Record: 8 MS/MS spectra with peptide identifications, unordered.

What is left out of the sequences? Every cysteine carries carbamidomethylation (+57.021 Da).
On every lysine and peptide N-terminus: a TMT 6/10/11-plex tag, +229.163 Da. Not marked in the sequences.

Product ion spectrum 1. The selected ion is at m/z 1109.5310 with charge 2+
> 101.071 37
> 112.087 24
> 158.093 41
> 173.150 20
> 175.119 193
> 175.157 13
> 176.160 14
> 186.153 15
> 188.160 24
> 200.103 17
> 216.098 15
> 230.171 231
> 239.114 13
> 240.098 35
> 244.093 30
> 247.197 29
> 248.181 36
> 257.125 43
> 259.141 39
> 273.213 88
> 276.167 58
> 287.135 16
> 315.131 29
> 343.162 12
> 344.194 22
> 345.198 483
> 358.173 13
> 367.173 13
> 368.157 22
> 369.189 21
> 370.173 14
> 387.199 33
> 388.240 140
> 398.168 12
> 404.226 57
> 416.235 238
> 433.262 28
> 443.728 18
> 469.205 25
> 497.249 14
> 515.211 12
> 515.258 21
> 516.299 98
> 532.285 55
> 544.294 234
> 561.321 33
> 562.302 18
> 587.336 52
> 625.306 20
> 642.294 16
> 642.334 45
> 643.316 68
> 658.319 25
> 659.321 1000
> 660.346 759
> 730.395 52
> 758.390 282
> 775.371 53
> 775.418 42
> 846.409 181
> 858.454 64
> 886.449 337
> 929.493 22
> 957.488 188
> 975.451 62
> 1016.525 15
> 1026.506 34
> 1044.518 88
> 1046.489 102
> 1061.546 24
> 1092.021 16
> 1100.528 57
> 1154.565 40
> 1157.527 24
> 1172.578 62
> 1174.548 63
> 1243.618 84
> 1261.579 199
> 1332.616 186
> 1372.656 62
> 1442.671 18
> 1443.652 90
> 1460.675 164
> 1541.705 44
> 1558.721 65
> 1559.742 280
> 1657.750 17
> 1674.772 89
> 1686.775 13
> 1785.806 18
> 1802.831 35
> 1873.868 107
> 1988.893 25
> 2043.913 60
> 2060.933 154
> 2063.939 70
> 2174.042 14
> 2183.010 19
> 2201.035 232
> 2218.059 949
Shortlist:
1) DAQDVQASQAEADQQQTR (99%)
Modifications: only the fixed ones
Protein: Ribosome-binding protein 1 (RRBP1, Q9P2E9)
Residues: 971-988
Stretches of unproven order: none
Peak annotations:
101.071,Q immonium
112.087,R-NH3 immonium
158.093,y1-NH3
175.119,y1
200.103,internal-AQ
216.098,internal-SQ
230.171,cleaved tag
244.093,internal-QD
257.125,internal-QQ
259.141,y2-NH3
276.167,y2
287.135,internal-QAS
315.131,internal-AQD
343.162,internal-QDV
345.198,b1
358.173,internal-QQT
387.199,y3-NH3
388.240,a2
404.226,y3
416.235,b2
515.258,y4-NH3
516.299,a3
532.285,y4
544.294,b3
642.294,b4-NH3
642.334,y5-H2O
643.316,y5-NH3
659.321,b4
660.346,y5
730.395,a5
758.390,b5
775.371,y6
846.409,y7
858.454,a6
886.449,b6
929.493,a7
957.488,b7
975.451,y8
1016.525,a8
1026.506,b8-H2O
1044.518,b8
1046.489,y9
1100.528,p-H2O²⁺
1154.565,b9-H2O
1157.527,y10-NH3
1172.578,b9
1174.548,y10
1243.618,b10
1261.579,y11
1332.616,y12
1372.656,b11
1442.671,y13-H2O
1443.652,y13-NH3
1460.675,y13
1541.705,b13-NH3
1558.721,b13
1559.742,y14
1657.750,y15-NH3
1674.772,y15
1686.775,b14
1785.806,y16-NH3
1802.831,y16
1873.868,y17
2218.059,p

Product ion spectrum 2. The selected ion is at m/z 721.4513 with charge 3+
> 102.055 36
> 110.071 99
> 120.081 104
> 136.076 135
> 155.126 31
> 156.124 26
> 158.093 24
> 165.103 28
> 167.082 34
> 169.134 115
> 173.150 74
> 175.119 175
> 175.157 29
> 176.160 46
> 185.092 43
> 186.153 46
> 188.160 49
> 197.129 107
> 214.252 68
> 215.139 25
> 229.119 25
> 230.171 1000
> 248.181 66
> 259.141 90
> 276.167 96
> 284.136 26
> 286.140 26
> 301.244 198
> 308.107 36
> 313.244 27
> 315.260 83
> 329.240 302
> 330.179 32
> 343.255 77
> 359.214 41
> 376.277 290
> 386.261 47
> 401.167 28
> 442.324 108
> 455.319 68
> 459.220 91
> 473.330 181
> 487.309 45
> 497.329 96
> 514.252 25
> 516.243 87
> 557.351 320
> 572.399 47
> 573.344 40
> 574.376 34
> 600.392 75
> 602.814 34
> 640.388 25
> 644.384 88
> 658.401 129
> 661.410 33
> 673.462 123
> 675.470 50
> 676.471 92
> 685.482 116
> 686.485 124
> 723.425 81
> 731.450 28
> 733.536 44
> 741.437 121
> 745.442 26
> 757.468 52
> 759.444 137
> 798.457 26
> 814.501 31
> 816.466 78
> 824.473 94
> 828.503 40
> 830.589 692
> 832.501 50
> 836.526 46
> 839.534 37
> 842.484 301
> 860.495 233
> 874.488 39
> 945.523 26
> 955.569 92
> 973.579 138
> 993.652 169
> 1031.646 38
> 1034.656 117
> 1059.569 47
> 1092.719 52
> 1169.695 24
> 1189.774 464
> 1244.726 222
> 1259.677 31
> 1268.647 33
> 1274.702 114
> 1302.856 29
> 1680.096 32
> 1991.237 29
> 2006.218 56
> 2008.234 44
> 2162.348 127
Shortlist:
1) VIDTTTLPVYPKK (99%)
Modifications: only the fixed ones
Protein: Oxysterol-binding protein-related protein 10 (OSBPL10, Q9BXB5)
Residues: 674-686
Stretches of unproven order: none
Peak annotations:
136.076,Y immonium
169.134,internal-PV-CO
197.129,internal-PV
215.139,internal-TL
229.119,internal-ID
230.171,cleaved tag
301.244,a1
329.240,b1
376.277,y1
442.324,b2
455.319,internal-PK
497.329,y4²⁺
557.351,b3
640.388,b4-H2O
658.401,b4
731.450,a5
733.536,y2
741.437,b5-H2O
759.444,b5
814.501,internal-PVYPK
830.589,y3
832.501,a6
842.484,b6-H2O
860.495,b6
955.569,b7-H2O
973.579,b7
993.652,y4
1092.719,y5
1169.695,b9
1189.774,y6
1302.856,y7
2162.348,p

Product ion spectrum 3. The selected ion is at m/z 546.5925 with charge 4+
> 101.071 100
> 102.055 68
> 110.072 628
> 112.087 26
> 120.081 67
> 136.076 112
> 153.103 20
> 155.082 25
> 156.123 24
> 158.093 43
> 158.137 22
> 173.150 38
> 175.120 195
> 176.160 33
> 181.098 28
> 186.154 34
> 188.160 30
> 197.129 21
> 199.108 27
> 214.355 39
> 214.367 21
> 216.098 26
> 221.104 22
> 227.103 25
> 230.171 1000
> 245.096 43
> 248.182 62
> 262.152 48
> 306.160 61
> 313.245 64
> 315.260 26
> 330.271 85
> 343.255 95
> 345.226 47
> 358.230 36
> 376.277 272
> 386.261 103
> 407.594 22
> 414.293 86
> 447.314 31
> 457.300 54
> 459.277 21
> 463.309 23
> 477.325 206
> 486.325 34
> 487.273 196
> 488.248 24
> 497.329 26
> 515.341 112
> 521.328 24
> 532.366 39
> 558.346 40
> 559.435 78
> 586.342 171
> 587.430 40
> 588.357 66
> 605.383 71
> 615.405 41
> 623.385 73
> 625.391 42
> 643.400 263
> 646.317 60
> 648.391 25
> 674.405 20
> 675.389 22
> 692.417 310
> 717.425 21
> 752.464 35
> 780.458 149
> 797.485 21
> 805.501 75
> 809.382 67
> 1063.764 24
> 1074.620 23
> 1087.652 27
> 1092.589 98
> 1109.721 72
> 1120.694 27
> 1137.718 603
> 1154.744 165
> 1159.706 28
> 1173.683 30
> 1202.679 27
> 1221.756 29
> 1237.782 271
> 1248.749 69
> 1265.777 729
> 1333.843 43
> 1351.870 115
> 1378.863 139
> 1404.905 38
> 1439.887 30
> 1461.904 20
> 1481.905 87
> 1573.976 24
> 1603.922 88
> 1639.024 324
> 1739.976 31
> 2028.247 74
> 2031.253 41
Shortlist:
1) LATQHKQLISQTK (99%)
Modifications: only the fixed ones
Protein: Zinc finger MYND domain-containing protein 11 (ZMYND11, Q15326)
Residues: 546-558
Stretches of unproven order: none
Peak annotations:
101.071,Q immonium
110.072,H immonium
216.098,internal-SQ
230.171,cleaved tag
315.260,a1
343.255,b1
376.277,y1
414.293,b2
477.325,y2
486.325,internal-KQ
497.329,b3-H2O
515.341,b3
588.357,y3-NH3
605.383,y3
615.405,a4
623.385,internal-QHK
625.391,b4-H2O
643.400,b4
674.405,y4-H2O
675.389,y4-NH3
692.417,y4
752.464,a5
780.458,b5
805.501,y5
1109.721,a6
1120.694,b6-NH3
1137.718,b6
1237.782,a7
1248.749,b7-NH3
1265.777,b7
1378.863,b8

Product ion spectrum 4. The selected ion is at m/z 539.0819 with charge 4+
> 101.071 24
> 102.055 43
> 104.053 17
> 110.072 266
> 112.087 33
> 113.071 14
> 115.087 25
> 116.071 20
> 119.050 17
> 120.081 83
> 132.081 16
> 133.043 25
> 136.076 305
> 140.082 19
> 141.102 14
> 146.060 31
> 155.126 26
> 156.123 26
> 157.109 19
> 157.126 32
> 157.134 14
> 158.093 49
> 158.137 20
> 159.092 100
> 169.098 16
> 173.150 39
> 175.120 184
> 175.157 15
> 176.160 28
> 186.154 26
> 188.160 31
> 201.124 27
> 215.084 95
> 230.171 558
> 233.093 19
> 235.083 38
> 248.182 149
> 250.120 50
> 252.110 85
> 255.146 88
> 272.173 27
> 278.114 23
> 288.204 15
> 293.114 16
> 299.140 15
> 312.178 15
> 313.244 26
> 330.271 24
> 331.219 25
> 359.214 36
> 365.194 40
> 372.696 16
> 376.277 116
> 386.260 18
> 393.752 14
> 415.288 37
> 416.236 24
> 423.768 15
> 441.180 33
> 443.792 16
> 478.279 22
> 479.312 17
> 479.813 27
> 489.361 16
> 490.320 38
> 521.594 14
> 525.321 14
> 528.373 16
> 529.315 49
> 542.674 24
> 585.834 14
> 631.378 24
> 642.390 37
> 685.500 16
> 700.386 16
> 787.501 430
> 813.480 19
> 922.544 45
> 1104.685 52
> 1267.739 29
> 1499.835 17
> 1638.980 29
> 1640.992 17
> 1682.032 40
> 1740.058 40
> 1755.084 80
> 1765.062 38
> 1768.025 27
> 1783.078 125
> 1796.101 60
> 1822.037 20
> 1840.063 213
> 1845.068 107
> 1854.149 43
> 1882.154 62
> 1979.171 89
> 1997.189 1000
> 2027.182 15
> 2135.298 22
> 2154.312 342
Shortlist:
1) EGLKAFYKGTVPR (99%)
Modifications: only the fixed ones
Protein: Tricarboxylate transport protein, mitochondrial (SLC25A1, P53007)
Residues: 270-282
Stretches of unproven order: K8-G9
Peak annotations:
102.055,E immonium
112.087,R-NH3 immonium
120.081,F immonium
136.076,Y immonium
157.109,y1-H2O
158.093,y1-NH3
175.120,y1
230.171,cleaved tag
255.146,y2-NH3
272.173,y2
331.219,a1
359.214,b1
416.236,b2
443.792,b4²⁺
479.312,b5²⁺
525.321,y7²⁺
528.373,internal-GLK
529.315,b3
1104.685,b6
1267.739,b7
1682.032,b9
1755.084,a10
1765.062,b10-H2O
1783.078,b10
1854.149,a11
1882.154,b11

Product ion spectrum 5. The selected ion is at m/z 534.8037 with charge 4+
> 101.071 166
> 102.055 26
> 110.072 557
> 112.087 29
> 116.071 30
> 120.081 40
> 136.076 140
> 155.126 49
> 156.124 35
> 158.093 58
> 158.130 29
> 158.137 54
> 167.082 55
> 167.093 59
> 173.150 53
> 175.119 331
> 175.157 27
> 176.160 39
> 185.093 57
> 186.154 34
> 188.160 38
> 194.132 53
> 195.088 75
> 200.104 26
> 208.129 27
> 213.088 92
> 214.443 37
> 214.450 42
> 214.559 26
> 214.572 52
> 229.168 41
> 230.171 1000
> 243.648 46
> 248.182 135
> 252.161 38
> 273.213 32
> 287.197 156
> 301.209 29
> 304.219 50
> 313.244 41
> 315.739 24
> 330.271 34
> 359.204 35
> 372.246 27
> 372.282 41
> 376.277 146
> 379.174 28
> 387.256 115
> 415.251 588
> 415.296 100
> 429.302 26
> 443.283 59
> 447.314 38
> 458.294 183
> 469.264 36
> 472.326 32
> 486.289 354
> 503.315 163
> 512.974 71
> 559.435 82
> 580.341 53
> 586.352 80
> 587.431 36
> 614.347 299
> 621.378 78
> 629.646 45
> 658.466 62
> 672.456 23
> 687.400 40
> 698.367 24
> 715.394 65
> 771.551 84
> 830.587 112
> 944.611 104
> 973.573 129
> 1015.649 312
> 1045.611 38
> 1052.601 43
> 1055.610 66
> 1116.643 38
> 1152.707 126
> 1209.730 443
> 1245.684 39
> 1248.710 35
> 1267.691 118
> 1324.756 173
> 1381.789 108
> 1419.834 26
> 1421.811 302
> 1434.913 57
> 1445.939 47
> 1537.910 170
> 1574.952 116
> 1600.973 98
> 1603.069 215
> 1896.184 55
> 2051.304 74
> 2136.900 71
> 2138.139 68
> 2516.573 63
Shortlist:
1) GQAQTPDGHADKALLR (99%)
Modifications: only the fixed ones
Protein: Nuclear prelamin A recognition factor (NARF, Q9UHQ1)
Residues: 383-398
Stretches of unproven order: G1-Q2, A13-L15
Peak annotations:
101.071,Q immonium
110.072,H immonium
112.087,R-NH3 immonium
158.093,y1-NH3
167.093,internal-GH-CO
175.119,y1
185.093,internal-PD-CO
195.088,internal-GH
200.104,internal-QA
213.088,internal-PD
230.171,cleaved tag
387.256,a2
415.251,b2
415.296,y5²⁺
429.302,internal-KA
458.294,a3
469.264,b3-NH3
472.326,y4
486.289,b3
586.352,a4
614.347,b4
687.400,a5
698.367,b5-NH3
715.394,b5
944.611,y6
1015.649,y7
1152.707,y8
1209.730,y9
1324.756,y10
1421.811,y11

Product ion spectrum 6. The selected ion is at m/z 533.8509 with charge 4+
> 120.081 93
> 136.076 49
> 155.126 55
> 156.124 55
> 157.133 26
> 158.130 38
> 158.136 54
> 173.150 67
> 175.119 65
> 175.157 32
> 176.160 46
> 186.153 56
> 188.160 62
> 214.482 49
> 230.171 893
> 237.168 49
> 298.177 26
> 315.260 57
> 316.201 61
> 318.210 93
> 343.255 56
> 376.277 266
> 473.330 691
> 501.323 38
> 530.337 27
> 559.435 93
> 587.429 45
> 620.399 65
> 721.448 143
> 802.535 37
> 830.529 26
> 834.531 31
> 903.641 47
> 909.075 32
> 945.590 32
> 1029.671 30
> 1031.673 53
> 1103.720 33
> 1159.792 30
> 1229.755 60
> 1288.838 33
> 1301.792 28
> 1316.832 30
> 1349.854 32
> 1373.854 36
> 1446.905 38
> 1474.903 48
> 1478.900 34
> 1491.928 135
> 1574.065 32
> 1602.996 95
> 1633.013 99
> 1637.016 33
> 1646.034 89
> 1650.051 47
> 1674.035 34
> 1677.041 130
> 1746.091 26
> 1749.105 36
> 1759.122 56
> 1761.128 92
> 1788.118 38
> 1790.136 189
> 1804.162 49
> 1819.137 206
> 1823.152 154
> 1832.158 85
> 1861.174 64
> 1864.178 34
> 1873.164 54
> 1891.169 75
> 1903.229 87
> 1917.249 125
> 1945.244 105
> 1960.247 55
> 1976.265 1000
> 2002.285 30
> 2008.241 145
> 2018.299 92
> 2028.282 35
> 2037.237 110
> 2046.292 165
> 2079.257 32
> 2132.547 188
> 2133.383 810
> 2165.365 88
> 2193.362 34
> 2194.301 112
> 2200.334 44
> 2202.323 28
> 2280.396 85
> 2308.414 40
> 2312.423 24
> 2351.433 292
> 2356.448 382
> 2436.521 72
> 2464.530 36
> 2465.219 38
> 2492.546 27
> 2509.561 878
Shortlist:
1) ISELKAEAVKK (90%)
Modifications: only the fixed ones
Protein: Insulin-like growth factor-binding protein 5 (IGFBP5, P24593)
Residues: 144-154
Stretches of unproven order: S2-E3, L4-K5, A6-E7, A8-K10
Peak annotations:
230.171,cleaved tag
315.260,a1
343.255,b1
376.277,y1
903.641,y4
1029.671,b5
1103.720,y6
1229.755,b7
1574.065,y8
1790.136,y10

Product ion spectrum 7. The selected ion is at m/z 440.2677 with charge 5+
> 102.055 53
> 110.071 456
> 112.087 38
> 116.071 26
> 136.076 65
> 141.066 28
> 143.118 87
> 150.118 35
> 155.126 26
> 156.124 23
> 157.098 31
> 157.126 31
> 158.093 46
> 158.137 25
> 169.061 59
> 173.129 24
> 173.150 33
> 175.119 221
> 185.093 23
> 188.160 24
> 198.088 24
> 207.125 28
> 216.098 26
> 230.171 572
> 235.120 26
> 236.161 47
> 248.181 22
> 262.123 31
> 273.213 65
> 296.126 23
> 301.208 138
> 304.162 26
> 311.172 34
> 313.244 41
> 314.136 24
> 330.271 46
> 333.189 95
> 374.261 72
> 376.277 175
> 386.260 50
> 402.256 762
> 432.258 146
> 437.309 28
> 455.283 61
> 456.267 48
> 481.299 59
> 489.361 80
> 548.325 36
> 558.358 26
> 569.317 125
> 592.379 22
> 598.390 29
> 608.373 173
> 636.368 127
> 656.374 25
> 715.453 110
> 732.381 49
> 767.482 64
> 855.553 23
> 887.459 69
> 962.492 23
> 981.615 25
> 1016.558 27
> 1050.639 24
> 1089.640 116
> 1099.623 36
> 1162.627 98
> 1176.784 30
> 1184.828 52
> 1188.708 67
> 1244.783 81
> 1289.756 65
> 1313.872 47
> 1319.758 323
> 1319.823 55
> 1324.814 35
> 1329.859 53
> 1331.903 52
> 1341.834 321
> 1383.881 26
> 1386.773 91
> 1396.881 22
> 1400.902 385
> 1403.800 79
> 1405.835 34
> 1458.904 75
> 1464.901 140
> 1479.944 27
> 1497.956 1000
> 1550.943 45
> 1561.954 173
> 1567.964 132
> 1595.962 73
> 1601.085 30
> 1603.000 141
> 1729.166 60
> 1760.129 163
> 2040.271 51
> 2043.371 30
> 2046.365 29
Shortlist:
1) ATPHPSELKVM(+15.99)KR (90%)
Modifications: oxidation on M11
Protein: Protein scribble homolog (SCRIB, Q14160)
Residues: 474-486
Stretches of unproven order: P3-H4, S6-K12
Peak annotations:
102.055,E immonium
110.071,H immonium
112.087,R-NH3 immonium
158.093,y1-NH3
175.119,y1
230.171,cleaved tag
273.213,a1
296.126,internal-PSE-H2O
301.208,b1
314.136,internal-PSE
374.261,a2
402.256,b2
481.299,b3-H2O
608.373,a4
636.368,b4
1184.828,y6-CH4SO
1313.872,y7-CH4SO
1400.902,y8-CH4SO
1464.901,y8
1497.956,y9-CH4SO
1561.954,y9

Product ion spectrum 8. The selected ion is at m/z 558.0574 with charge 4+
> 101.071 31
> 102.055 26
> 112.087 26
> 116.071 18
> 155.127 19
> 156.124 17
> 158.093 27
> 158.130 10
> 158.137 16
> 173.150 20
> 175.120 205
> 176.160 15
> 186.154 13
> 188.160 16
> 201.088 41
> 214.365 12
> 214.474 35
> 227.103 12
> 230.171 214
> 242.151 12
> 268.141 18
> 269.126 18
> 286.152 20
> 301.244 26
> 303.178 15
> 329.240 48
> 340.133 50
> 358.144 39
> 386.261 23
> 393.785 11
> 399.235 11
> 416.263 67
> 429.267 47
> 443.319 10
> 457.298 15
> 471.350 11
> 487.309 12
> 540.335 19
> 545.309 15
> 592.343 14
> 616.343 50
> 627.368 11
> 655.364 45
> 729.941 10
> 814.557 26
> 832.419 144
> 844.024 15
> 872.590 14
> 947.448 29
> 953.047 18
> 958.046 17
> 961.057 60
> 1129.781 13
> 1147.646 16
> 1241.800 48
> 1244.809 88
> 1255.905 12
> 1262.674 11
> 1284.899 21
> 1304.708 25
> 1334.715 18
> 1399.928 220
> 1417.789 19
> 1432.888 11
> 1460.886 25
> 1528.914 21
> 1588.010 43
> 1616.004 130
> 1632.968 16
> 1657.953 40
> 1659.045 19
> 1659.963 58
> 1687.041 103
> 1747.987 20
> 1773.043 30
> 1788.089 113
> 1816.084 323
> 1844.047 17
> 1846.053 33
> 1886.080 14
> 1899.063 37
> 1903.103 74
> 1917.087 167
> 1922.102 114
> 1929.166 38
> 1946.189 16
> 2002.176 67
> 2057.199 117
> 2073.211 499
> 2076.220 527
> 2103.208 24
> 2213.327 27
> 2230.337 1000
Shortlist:
1) AAGPELQADCDQIVKR (90%)
Modifications: only the fixed ones
Protein: Protein mono-ADP-ribosyltransferase PARP14 (PARP14, Q460N5)
Residues: 840-855
Stretches of unproven order: A1-G3, P4-E5, L6-A8, C10-D11, Q12-K15
Peak annotations:
101.071,Q immonium
102.055,E immonium
112.087,R-NH3 immonium
158.093,y1-NH3
175.120,y1
230.171,cleaved tag
429.267,b3
627.368,a5
655.364,b5
872.590,y5
1147.646,y7
1262.674,y8

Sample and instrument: Organism(s): Homo sapiens. The proteins underwent trypsin digestion. Acquisition instrument: Q Exactive HF-X. Multiply charged fragments may be listed at their singly charged m/z, since the data were charge-deconvoluted.